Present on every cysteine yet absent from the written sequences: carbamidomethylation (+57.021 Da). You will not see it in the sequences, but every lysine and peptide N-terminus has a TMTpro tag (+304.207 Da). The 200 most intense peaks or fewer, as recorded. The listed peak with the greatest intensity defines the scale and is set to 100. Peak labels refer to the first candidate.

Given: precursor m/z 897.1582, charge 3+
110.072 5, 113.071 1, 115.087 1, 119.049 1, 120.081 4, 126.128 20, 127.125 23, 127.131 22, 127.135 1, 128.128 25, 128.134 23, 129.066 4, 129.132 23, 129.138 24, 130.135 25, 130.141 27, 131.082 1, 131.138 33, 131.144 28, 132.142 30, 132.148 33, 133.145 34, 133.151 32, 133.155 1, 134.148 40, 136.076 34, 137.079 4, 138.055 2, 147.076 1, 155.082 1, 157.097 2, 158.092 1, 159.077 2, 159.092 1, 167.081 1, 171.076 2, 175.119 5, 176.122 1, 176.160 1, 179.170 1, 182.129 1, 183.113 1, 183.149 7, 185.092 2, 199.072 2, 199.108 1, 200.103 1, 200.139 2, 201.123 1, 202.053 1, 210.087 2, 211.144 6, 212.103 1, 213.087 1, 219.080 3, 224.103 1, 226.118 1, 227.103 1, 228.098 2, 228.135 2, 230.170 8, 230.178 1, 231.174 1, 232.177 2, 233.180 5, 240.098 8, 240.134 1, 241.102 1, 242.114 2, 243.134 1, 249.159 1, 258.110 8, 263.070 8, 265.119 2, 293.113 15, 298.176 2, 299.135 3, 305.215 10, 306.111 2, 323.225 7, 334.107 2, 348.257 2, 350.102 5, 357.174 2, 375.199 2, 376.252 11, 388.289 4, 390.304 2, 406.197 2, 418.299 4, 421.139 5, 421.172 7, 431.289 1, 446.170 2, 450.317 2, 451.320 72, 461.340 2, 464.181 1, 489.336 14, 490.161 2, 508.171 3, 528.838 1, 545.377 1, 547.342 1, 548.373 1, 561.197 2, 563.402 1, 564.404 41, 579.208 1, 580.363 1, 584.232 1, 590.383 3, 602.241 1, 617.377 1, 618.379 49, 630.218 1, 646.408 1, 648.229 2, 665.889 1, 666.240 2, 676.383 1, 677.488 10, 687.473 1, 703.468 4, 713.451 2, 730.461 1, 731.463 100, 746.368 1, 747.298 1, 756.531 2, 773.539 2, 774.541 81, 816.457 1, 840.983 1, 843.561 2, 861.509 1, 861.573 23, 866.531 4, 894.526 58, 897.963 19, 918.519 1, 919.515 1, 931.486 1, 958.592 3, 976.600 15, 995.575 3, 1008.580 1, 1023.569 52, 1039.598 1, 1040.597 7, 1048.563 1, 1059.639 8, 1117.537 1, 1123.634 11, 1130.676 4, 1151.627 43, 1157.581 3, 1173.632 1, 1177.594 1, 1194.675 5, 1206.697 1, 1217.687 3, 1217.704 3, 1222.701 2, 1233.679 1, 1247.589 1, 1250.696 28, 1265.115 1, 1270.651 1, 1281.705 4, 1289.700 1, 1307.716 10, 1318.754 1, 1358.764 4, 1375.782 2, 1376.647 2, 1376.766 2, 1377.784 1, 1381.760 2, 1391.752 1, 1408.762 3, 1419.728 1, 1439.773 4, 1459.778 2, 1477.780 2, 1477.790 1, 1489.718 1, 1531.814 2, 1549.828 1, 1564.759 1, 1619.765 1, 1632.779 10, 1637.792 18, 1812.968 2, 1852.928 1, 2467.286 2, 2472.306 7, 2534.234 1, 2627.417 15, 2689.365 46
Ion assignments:
mz,ion
451.320,y1 +K
564.404,y2 +L
677.488,y3 +L
774.541,y4 +P
861.573,y5 +S
431.289,y5++
976.600,y6 +D
1123.634,y7 +M[+15.9949]
1194.675,y8 +A
1281.705,y9 +S
1439.773,y11 +GT
376.252,b1 +A
489.336,b2 +I
618.379,b3 +E
731.463,b4 +I
894.526,b5 +Y
1023.569,b6 +E
1151.627,b7 +Q
1250.696,b8 +V
1307.716,b9 +G
1408.762,b10 +T
756.531,y4-H2O
843.561,y5-H2O
958.592,y6-H2O
1059.639,y7-CH4SO
1130.676,y8-CH4SO
1217.704,y9-CH4SO
1318.754,y10-CH4SO
1375.782,y11-CH4SO
713.451,b4-H2O
1233.679,b8-NH3
1289.700,b9-H2O
1477.780,b11-H2O
348.257,a1
461.340,a2
590.383,a3
703.468,a4
866.531,a5
995.575,a6
1222.701,a8
131.082,internal GT-CO
157.097,internal VG
159.077,internal GT
167.081,internal SP-H2O
183.149,internal PL-CO
185.092,internal SP
200.139,internal QV-CO
211.144,internal PL
219.080,internal AM[+15.9949]
228.135,internal QV
240.098,internal EQ-H2O
243.134,internal IE
258.110,internal EQ
263.070,internal M[+15.9949]D
265.119,internal YE-CO
293.113,internal YE
298.176,internal SPL
306.111,internal SAM[+15.9949]
334.107,internal AM[+15.9949]D
350.102,internal M[+15.9949]DS
357.174,internal EQV
406.197,internal EIY
421.139,internal SAM[+15.9949]D
421.172,internal YEQ
136.076,imm Y
305.215,whole tag
126.128,tag reporter
127.125,tag reporter
127.131,tag reporter
127.135,tag reporter
128.128,tag reporter
128.134,tag reporter
129.132,tag reporter
129.138,tag reporter
130.135,tag reporter
130.141,tag reporter
131.138,tag reporter
131.144,tag reporter
132.142,tag reporter
132.148,tag reporter
133.145,tag reporter
133.151,tag reporter
133.155,tag reporter
134.148,tag reporter
137.079,imm Y 13C
241.102,internal EQ-H2O 13C
1376.766,y11-CH4SO 13C
1377.784,y11-CH4SO 13C2
Peptide: AIEIYEQVGTSAM[+15.9949]DSPLLK
Estimated confidence: 99%
PTMs: oxidation on M13 | Chemical formula: C107[13C]14H199N23[15N]4O38S | Theoretical neutral mass: 2688.4541 Da | Source protein: Alpha-soluble NSF attachment protein isoform X2 (NAPA, A0A9F5IVT5) | Residues: 184-202 | Species: Python bivittatus | Neutral mass: 2688.453 Da | Order not fixed by the main ion series: none

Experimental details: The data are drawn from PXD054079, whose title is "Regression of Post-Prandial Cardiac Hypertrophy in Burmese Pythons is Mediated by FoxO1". Sample organism: Python bivittatus. The protein sample was treated with trypsin for digestion. MS/MS acquired on Q Exactive HF-X. Fragment m/z values are singly charged equivalents where a charge could be assigned, and as recorded otherwise.